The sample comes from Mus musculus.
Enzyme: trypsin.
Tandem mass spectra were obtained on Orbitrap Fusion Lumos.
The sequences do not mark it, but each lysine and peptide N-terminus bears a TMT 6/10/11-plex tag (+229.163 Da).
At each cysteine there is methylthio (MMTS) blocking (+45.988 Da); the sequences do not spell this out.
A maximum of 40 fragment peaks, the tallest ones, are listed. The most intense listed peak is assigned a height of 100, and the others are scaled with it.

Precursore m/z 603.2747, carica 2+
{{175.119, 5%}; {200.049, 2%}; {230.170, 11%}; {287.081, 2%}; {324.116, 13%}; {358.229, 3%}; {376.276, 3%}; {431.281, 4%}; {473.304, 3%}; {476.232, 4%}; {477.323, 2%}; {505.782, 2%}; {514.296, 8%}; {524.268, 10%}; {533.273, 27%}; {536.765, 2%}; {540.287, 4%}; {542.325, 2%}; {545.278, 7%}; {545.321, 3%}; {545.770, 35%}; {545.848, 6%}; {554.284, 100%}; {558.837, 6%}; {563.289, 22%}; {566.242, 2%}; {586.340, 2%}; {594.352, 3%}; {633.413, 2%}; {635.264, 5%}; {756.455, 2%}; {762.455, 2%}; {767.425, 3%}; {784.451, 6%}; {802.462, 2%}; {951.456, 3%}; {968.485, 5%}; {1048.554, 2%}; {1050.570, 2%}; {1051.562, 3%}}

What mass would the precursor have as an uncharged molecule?
1204.535 Da, obtained as 2 × (m/z − 1.00728).

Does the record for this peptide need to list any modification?
Affirmative: phosphorylation on S3.

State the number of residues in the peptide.
Its length is 7 residues.

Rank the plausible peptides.
SRS(ph)LECR, 0.98

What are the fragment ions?
y1: 175.119
y2: 324.116
y4: 566.242
b2: 473.304
y5-H3PO4: 635.264
b3-H3PO4: 542.325
b5-H3PO4: 784.451
precursor-H3PO4^2+: 554.284
intact tag: 230.170

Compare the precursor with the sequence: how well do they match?
The error is +4.3 ppm relative to the theoretical m/z of 603.2721.

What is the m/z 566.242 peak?
m/z 566.242 is identified as y4, representing the last 4 residues (LECR), charge 1+.

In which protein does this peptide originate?
EH domain-binding protein 1 (Ehbp1, Q69ZW3), residues 745 to 751.

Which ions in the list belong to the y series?
y1, y2 and y4.